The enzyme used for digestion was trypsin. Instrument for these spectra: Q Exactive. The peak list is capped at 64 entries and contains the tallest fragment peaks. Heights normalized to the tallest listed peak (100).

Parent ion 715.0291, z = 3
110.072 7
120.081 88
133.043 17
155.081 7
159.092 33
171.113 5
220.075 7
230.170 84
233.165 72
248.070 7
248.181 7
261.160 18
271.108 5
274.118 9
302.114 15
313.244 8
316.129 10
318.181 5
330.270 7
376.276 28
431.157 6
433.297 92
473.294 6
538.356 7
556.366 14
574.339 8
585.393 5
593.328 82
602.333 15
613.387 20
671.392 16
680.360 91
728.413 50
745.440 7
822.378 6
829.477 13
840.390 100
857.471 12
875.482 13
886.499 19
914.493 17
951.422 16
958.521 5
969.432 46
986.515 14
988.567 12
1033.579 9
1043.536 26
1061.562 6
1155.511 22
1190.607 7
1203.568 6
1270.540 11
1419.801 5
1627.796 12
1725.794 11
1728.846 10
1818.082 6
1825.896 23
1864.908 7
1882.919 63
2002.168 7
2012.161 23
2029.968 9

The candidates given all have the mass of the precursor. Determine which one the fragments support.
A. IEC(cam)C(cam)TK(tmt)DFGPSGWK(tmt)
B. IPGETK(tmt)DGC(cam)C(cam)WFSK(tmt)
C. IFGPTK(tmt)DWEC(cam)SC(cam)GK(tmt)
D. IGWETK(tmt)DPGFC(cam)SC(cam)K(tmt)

Final answer: C, IFGPTK(tmt)DWEC(cam)SC(cam)GK(tmt). Count the b and y ions that match: 2 for A, 2 for B, 15 for C and 3 for D.

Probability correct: 0.99
Peak identities: y1 = 376.28; y2 = 433.30; y3 = 593.33; y4 = 680.36; y5 = 840.39; y6 = 969.43; y7 = 1155.51; y8 = 1270.54; y9 = 1627.80; y10 = 1728.85; y11 = 1825.90; y12 = 1882.92; b2 = 261.16; b3 = 318.18; b7 = 988.57; y5-H2O = 822.38; y6-H2O = 951.42; y12-H2O = 1864.91; a2 = 233.17; internal-GP = 155.08; internal-C(cam)S-CO = 220.08; internal-C(cam)S = 248.07; internal-DW-CO = 274.12; internal-DW = 302.11; internal-WE = 316.13; internal-DWE = 431.16; internal-K(tmt)D = 473.29; internal-PTK(tmt)-H2O = 538.36; internal-PTK(tmt) = 556.37; internal-TK(tmt)D = 574.34; internal-GPTK(tmt) = 613.39; internal-PTK(tmt)D = 671.39; internal-PTK(tmt)DW = 857.47; internal-PTK(tmt)DWE = 986.52; imm F = 120.08; imm C(cam) = 133.04; imm W = 159.09; whole tag = 230.17